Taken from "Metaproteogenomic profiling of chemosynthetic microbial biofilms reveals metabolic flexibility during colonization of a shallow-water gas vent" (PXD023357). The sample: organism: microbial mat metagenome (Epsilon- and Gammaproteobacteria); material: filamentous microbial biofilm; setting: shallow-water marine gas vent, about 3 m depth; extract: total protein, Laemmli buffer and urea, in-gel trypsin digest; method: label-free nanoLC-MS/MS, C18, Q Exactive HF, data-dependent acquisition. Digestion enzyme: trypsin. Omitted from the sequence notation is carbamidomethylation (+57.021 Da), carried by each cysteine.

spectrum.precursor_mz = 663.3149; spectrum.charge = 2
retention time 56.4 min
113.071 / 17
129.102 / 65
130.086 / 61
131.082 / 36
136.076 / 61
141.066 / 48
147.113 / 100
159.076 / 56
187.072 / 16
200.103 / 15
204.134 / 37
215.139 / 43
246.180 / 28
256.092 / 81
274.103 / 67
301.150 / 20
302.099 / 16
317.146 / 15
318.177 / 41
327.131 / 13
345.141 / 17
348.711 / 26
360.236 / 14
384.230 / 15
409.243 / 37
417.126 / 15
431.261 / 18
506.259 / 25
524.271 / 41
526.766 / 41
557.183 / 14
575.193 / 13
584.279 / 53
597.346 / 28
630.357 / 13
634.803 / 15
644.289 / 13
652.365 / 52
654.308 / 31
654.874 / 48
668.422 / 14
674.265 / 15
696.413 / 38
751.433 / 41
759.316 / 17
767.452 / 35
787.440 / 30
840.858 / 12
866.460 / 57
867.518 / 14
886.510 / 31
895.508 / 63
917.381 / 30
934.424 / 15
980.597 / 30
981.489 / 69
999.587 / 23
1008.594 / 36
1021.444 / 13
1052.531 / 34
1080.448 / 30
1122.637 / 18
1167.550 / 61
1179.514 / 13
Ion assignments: 147.113 = y1, 246.180 = y2, 409.243 = y3, 524.271 = y4, 652.365 = y5, 751.433 = y6, 866.460 = y7, 981.489 = y8, 1052.531 = y9, 526.766 = y9^2, 1167.550 = y10, 584.279 = y10^2, 634.803 = y11^2, 159.076 = b2, 274.103 = b3, 345.141 = b4, 575.193 = b6, 674.265 = b7, 917.381 = b9, 1080.448 = b10, 1179.514 = b11, 129.102 = y1-H2O, 130.086 = y1-NH3, 506.259 = y4-H2O, 141.066 = b2-H2O, 256.092 = b3-H2O, 327.131 = b4-H2O, 557.183 = b6-H2O, 131.082 = a2, 317.146 = a4, 654.308 = p-H2O^2, 187.072 = internal DA, 302.099 = internal DAD, 417.126 = internal DADD, 136.076 = Imm-Y
Possible identities:
  GTDADDVKDYVK (confidence 0.99)
Explained intensity: 65%
Neutral mass: 1324.615 Da
Cleavage: one end was not made by the enzyme